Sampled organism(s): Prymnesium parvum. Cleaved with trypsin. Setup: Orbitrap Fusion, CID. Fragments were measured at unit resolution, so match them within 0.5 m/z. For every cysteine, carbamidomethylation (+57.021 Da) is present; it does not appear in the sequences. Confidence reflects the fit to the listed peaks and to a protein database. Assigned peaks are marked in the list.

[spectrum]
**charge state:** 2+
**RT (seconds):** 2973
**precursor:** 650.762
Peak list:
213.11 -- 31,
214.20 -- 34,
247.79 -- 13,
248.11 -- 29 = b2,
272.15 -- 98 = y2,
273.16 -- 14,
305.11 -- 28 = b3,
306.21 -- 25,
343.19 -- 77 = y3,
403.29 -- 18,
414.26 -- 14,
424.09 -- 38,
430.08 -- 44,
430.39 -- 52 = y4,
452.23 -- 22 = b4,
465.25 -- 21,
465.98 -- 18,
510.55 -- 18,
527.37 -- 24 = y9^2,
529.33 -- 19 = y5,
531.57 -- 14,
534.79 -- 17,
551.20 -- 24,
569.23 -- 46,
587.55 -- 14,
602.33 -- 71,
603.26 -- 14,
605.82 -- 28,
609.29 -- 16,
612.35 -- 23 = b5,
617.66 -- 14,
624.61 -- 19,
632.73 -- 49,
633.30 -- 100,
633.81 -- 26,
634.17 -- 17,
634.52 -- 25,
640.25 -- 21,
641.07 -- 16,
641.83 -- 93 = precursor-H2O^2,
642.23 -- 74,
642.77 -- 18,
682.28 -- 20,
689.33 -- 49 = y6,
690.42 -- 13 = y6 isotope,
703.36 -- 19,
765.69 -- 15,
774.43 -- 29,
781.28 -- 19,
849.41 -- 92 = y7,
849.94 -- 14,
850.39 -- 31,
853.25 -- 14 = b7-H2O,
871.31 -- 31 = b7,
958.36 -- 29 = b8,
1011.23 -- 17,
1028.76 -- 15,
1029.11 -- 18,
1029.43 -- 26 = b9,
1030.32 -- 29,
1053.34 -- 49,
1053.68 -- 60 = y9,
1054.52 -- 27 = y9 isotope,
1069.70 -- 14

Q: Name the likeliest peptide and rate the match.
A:
1. SCGFCCVSAPR: 0.99

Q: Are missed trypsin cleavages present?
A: No, none.

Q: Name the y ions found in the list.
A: y2, y3, y4, y5, y6, y7 and y9.

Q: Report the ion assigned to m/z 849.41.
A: At m/z 849.41: y7, corresponding to the last 7 residues (CCVSAPR), charge 1+.